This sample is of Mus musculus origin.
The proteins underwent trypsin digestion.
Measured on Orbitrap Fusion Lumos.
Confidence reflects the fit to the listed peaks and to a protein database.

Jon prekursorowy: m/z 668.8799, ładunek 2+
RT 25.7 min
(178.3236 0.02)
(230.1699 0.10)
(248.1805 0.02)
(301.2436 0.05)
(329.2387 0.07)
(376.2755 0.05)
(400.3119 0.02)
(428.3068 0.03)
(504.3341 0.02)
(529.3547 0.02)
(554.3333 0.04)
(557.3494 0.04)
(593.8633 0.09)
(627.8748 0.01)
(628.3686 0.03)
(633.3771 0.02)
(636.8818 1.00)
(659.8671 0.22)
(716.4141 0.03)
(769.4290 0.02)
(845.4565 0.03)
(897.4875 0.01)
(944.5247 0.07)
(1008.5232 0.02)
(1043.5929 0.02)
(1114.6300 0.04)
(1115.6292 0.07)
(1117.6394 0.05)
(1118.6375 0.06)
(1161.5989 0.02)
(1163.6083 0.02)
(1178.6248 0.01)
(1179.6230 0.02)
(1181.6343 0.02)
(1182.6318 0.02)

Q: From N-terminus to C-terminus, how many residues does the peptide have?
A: The peptide is 7 residues long.

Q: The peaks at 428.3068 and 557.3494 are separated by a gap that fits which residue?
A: The gap is 129.0426, which matches glutamate (E), residue mass 129.0426.

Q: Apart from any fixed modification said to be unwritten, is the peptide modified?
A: Yes - a TMT 6/10/11-plex tag on the N-terminus, oxidation on M4 and a TMT 6/10/11-plex tag on K7.

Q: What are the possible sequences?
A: (+229.16)-VVEM(+15.99)EQK(+229.16)
Confidence in the match: 99%
Not ruled out: none close

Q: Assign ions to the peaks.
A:
m/z 636.8818: p-CH4SO^2+
m/z 230.1699: tag ion
m/z 944.5247: y6-CH4SO
m/z 329.2387: b1
m/z 301.2436: a1
m/z 376.2755: y1
m/z 557.3494: b3
m/z 428.3068: b2
m/z 845.4565: y5-CH4SO
m/z 716.4141: y4-CH4SO
m/z 504.3341: y2
m/z 400.3119: a2
m/z 529.3547: a3
m/z 633.3771: y3
m/z 769.4290: b5-CH4SO
m/z 1008.5232: y6
m/z 897.4875: b6-CH4SO

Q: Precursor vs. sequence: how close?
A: Theory gives m/z 668.8810; the error is then -1.6 ppm.

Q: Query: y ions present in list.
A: y1, y2, y3 and y6.